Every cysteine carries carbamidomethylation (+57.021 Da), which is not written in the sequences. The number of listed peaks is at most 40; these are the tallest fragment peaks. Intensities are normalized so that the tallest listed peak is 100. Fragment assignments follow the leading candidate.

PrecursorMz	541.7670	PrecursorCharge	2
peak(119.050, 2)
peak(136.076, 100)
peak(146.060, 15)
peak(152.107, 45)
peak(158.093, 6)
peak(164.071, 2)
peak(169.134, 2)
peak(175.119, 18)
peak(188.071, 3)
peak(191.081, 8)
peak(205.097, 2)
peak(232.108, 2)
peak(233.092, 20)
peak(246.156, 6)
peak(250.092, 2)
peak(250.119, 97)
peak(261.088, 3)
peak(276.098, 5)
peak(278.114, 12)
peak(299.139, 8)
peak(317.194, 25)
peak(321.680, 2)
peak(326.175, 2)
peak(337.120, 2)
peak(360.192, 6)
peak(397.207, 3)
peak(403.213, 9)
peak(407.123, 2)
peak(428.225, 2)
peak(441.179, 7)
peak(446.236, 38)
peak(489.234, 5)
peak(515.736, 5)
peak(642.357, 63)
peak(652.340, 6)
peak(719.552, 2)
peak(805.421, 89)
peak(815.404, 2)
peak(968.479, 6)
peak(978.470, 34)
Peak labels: y1 at 175.119; y2 at 246.156; y3 at 317.194; y4 at 446.236; y5 at 642.357; y5^2 at 321.680; y6 at 805.421; y6^2 at 403.213; y7 at 968.479; b2 at 278.114; b3 at 441.179; y1-NH3 at 158.093; y4-H2O at 428.225; b2-NH3 at 261.088; a2 at 250.119; int. YK[Crotonyl] at 360.192; int. K[Crotonyl]EA at 397.207; int. YK[Crotonyl]E at 489.234; immonium Y at 136.076
Peptide matches:
#1 NYYK[Crotonyl]EAAR | 0.99
Molecular formula: C49H71N13O15; Calculated mass: 1081.5193 Da; Explained intensity: 74%; Bond coverage: 7 of 7; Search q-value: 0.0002; Protein: Small ribosomal subunit protein uS4 (rpsD, P0A7W0); Position in protein: 74-81; Protein's organism: Escherichia coli

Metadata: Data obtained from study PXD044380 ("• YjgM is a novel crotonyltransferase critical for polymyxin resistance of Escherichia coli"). Organism: Escherichia coli. Sample details: material: whole-cell protein; genotype: wild type; extract: crotonyl-lysine peptide enrichment. Peptides were produced with trypsin as the protease. Run on Q Exactive, fragmented with HCD.